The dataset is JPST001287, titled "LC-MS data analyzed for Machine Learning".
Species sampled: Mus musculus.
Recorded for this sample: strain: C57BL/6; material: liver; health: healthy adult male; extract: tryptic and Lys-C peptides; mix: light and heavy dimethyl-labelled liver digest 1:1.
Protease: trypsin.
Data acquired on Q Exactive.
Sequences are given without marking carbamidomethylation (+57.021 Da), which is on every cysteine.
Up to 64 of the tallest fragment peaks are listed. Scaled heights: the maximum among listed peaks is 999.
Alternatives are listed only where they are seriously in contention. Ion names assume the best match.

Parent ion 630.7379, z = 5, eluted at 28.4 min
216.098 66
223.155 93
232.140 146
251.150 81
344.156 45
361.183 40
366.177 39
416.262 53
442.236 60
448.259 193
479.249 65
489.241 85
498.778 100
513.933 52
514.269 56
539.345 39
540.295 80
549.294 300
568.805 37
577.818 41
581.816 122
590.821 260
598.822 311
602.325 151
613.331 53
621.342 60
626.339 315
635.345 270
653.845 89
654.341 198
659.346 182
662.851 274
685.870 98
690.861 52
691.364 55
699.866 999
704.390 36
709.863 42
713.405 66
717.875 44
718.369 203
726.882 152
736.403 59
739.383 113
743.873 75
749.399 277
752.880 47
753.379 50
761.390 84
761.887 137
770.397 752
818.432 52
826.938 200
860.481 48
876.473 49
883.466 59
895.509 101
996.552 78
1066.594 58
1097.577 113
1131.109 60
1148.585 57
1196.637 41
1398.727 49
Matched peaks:
- y2 +GR, 232.140
- y3 +E, 361.183
- y4 +Q, 489.241
- y5 +L, 602.325
- y6 +H, 739.383
- y7 +K(me2), 895.509
- y7++, 448.259
- y10 +VSD, 1196.637
- y10++, 598.822
- y11++ +Q, 662.851
- y12++ +Q, 726.882
- y13++ +S, 770.397
- y13+++, 513.933
- y14++ +I, 826.938
- y15++ +V, 876.473
- b2 +HI, 251.150
- b3 +D, 366.177
- b6 +DK(me2)V, 736.403
- b7 +F, 883.466
- b7++, 442.236
- b8 +L, 996.552
- b8++, 498.778
- b11++ +TTA, 635.345
- b12 +E, 1398.727
- b12++, 699.866
- b13++ +V, 749.399
- y3-NH3, 344.156
- y11-H2O++, 653.845
- y11-NH3++, 654.341
- y12-H2O++, 717.875
- y12-NH3++, 718.369
- y13-H2O++, 761.390
- y13-NH3++, 761.887
- y14-NH3++, 818.432
- b9-H2O++, 540.295
- b10-H2O++, 590.821
- b11-H2O++, 626.339
- b12-H2O++, 690.861
- a2, 223.155
- int SQ, 216.098
- y13+++ isotope, 514.269
- b12-H2O++ isotope, 691.364
Candidates: {"HIDDK(me2)VFLTTAEVISQQVSDK(me2)HLQEGR": "85%"}
Matched intensity: 79%; Bond coverage: 18 of 26; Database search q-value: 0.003; Source protein: NADP-dependent malic enzyme (Me1, P06801); Residues whose order the peaks leave open: H1-I2, D4-V6, T9-A11, V18-D20, G26-R27